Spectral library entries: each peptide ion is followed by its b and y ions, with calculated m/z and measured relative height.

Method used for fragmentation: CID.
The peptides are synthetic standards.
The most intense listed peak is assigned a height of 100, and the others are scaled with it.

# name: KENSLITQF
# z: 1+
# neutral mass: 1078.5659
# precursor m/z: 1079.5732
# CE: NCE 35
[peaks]
1) 951.478 1 (y(8))
2) 914.494 100 (b(8))
3) 822.436 2 (y(7))
4) 786.436 42 (b(7))
5) 708.393 2 (y(6))
6) 685.388 76 (b(6))
7) 572.304 12 (b(5))
8) 508.277 1 (y(4))
9) 459.220 5 (b(4))
10) 395.193 2 (y(3))
11) 372.188 6 (b(3))

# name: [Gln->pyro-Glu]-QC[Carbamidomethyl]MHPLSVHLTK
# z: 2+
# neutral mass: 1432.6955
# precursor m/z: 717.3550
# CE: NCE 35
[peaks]
1) 1287.597 4 (b(11))
2) 1186.550 12 (b(10))
3) 1073.466 10 (b(9))
4) 1031.600 5 (y(9))
5) 936.407 5 (b(8))
6) 894.541 100 (y(8))
7) 837.338 3 (b(7))
8) 797.488 5 (y(7))
9) 750.306 10 (b(6))
10) 684.404 16 (y(6))
11) 644.302 23 (b(11)^2)
12) 637.222 2 (b(5))
13) 597.372 5 (y(5))
14) 593.778 13 (b(10)^2)
15) 581.824 2 (y(10)^2)
16) 540.169 42 (b(4))
17) 537.236 18 (b(9)^2)
18) 516.303 8 (y(9)^2)
19) 498.303 8 (y(4))
20) 468.707 1 (b(8)^2)
21) 447.774 2 (y(8)^2)
22) 403.110 2 (b(3))
23) 375.657 2 (b(6)^2)
24) 361.245 3 (y(3))
25) 272.070 2 (b(2))
26) 248.160 5 (y(2))

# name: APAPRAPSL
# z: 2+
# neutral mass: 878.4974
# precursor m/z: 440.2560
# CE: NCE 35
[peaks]
1) 808.468 2 (y(8))
2) 748.410 5 (b(8))
3) 711.415 38 (y(7))
4) 640.378 62 (y(6))
5) 564.325 6 (b(6))
6) 543.325 2 (y(5))
7) 493.288 2 (b(5))
8) 404.737 100 (y(8)^2)
9) 387.224 1 (y(4))
10) 374.709 8 (b(8)^2)
11) 356.211 22 (y(7)^2)
12) 331.193 4 (b(7)^2)
13) 320.692 4 (y(6)^2)
14) 316.187 4 (y(3))
15) 240.134 18 (b(3))
16) 169.097 19 (b(2))
17) 132.102 1 (y(1))

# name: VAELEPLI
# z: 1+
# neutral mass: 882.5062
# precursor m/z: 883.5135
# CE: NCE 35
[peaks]
1) 784.445 1 (y(7))
2) 752.419 80 (b(7))
3) 713.408 4 (y(6))
4) 639.335 13 (b(6))
5) 584.365 5 (y(5))
6) 542.282 100 (b(5))
7) 471.281 12 (y(4))
8) 413.239 6 (b(4))
9) 342.239 44 (y(3))
10) 300.155 3 (b(3))

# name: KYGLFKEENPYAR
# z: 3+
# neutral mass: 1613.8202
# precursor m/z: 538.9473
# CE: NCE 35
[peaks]
1) 1006.495 2 (y(8))
2) 995.520 1 (b(8))
3) 878.400 8 (y(7))
4) 749.358 20 (y(6))
5) 743.870 100 (y(12)^2)
6) 737.434 3 (b(6))
7) 720.862 3 (b(12)^2)
8) 685.343 4 (b(11)^2)
9) 662.338 83 (y(11)^2)
10) 633.828 3 (y(10)^2)
11) 620.315 12 (y(5))
12) 609.340 6 (b(5))
13) 603.811 2 (b(10)^2)
14) 577.285 9 (y(9)^2)
15) 555.285 3 (b(9)^2)
16) 506.272 35 (y(4))
17) 503.751 6 (y(8)^2)
18) 498.263 9 (b(8)^2)
19) 462.271 4 (b(4))
20) 409.219 4 (y(3))
21) 310.661 5 (y(5)^2)
22) 292.166 2 (b(2))
23) 253.640 5 (y(4)^2)
24) 246.156 3 (y(2))
25) 175.119 1 (y(1))

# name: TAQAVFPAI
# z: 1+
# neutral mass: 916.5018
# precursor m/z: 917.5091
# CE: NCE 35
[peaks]
1) 786.414 20 (b(8))
2) 745.424 4 (y(7))
3) 715.377 4 (b(7))
4) 618.325 100 (b(6))
5) 617.366 3 (y(6))
6) 546.329 2 (y(5))
7) 471.256 12 (b(5))
8) 447.260 36 (y(4))
9) 372.188 2 (b(4))
10) 301.151 2 (b(3))
11) 300.192 4 (y(3))

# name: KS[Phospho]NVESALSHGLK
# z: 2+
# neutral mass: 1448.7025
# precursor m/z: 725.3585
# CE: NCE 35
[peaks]
1) 1321.615 7 (y(12))
2) 1303.604 8 (b(12))
3) 1190.520 3 (b(11))
4) 1154.616 60 (y(11))
5) 1133.499 7 (b(10))
6) 1040.573 12 (y(10))
7) 996.440 7 (b(9))
8) 941.505 49 (y(9))
9) 909.408 24 (b(8))
10) 812.462 75 (y(8))
11) 796.324 14 (b(7))
12) 661.311 100 (y(12)^2)
13) 654.393 22 (y(6))
14) 652.306 77 (b(12)^2)
15) 638.255 32 (b(5))
16) 595.764 24 (b(11)^2)
17) 577.812 15 (y(11)^2)
18) 567.253 2 (b(10)^2)
19) 541.309 86 (y(5))
20) 520.790 13 (y(10)^2)
21) 509.212 11 (b(4))
22) 455.208 2 (b(8)^2)
23) 454.277 66 (y(4))
24) 410.144 5 (b(3))
25) 406.735 4 (y(8)^2)
26) 398.665 4 (b(7)^2)
27) 327.700 4 (y(6)^2)
28) 317.218 18 (y(3))
29) 296.101 2 (b(2))
30) 260.197 5 (y(2))

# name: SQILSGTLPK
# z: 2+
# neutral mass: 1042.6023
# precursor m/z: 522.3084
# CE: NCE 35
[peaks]
1) 897.504 3 (b(9))
2) 828.519 100 (y(8))
3) 800.451 17 (b(8))
4) 715.435 85 (y(7))
5) 687.367 4 (b(7))
6) 602.351 53 (y(6))
7) 586.320 1 (b(6))
8) 529.298 4 (b(5))
9) 515.319 22 (y(5))
10) 478.792 5 (y(9)^2)
11) 458.297 6 (y(4))
12) 442.266 21 (b(4))
13) 414.763 5 (y(8)^2)
14) 358.221 2 (y(7)^2)
15) 357.250 36 (y(3))
16) 329.182 52 (b(3))
17) 258.163 4 (y(5)^2)
18) 244.166 18 (y(2))
19) 216.098 55 (b(2))

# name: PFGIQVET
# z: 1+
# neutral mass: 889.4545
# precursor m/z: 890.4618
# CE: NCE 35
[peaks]
1) 793.409 5 (y(7))
2) 771.404 100 (b(7))
3) 646.341 2 (y(6))
4) 642.361 82 (b(6))
5) 543.293 37 (b(5))
6) 476.235 7 (y(4))
7) 415.234 9 (b(4))
8) 302.150 5 (b(3))

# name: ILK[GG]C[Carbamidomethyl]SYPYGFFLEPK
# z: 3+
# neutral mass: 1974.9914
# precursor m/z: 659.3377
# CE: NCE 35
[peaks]
1) 1139.555 1 (b(8))
2) 1097.567 34 (y(9))
3) 1000.514 11 (y(8))
4) 931.961 6 (y(14)^2)
5) 879.439 49 (b(6))
6) 875.419 33 (y(13)^2)
7) 866.924 10 (b(13)^2)
8) 837.451 36 (y(7))
9) 802.403 9 (b(12)^2)
10) 780.429 9 (y(6))
11) 754.350 10 (y(12)^2)
12) 745.860 4 (b(11)^2)
13) 716.376 4 (b(5))
14) 672.326 2 (b(10)^2)
15) 633.361 15 (y(5))
16) 630.819 12 (y(10)^2)
17) 629.344 4 (b(4))
18) 598.792 4 (b(9)^2)
19) 570.281 14 (b(8)^2)
20) 549.287 100 (y(9)^2)
21) 488.750 4 (b(7)^2)
22) 486.292 7 (y(4))
23) 469.313 5 (b(3))
24) 440.223 16 (b(6)^2)
25) 390.718 3 (y(6)^2)
26) 373.208 6 (y(3))
27) 244.166 8 (y(2))
28) 243.650 1 (y(4)^2)
29) 227.175 5 (b(2))

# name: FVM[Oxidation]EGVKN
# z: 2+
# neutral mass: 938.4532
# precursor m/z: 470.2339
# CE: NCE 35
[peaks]
1) 807.407 22 (b(7))
2) 792.392 4 (y(7))
3) 693.324 100 (y(6))
4) 679.312 60 (b(6))
5) 580.244 7 (b(5))
6) 546.288 22 (y(5))
7) 523.222 8 (b(4))
8) 417.246 18 (y(4))
9) 404.207 3 (b(7)^2)
10) 396.700 6 (y(7)^2)
11) 394.180 16 (b(3))
12) 360.224 5 (y(3))
13) 347.165 13 (y(6)^2)
14) 261.156 29 (y(2))
15) 247.144 30 (b(2))
16) 133.061 2 (y(1))

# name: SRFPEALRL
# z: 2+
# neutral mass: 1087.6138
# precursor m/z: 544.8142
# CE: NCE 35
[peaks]
1) 957.526 3 (b(8))
2) 845.488 9 (y(7))
3) 801.425 5 (b(7))
4) 698.420 12 (y(6))
5) 688.341 3 (b(6))
6) 617.304 9 (b(5))
7) 501.298 5 (y(8)^2)
8) 488.262 100 (b(4))
9) 479.267 20 (b(8)^2)
10) 472.324 11 (y(4))
11) 423.248 3 (y(7)^2)
12) 401.287 2 (y(3))
13) 391.209 5 (b(3))
14) 349.713 2 (y(6)^2)
15) 288.203 2 (y(2))
16) 244.634 2 (b(4)^2)
17) 244.140 4 (b(2))

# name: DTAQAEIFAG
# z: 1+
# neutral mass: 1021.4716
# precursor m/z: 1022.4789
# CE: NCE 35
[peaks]
1) 947.447 100 (b(9))
2) 876.410 45 (b(8))
3) 729.341 31 (b(7))
4) 616.257 6 (b(6))

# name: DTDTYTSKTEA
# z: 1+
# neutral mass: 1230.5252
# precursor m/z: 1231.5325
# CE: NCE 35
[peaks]
1) 1142.485 100 (b(10))
2) 1116.505 36 (y(10))
3) 1015.458 7 (y(9))
4) 1013.442 91 (b(9))
5) 912.395 15 (b(8))
6) 900.431 39 (y(8))
7) 799.383 10 (y(7))
8) 784.300 17 (b(7))
9) 697.268 18 (b(6))
10) 636.320 14 (y(6))
11) 596.220 7 (b(5))
12) 535.272 15 (y(5))
13) 448.240 9 (y(4))
14) 433.157 3 (b(4))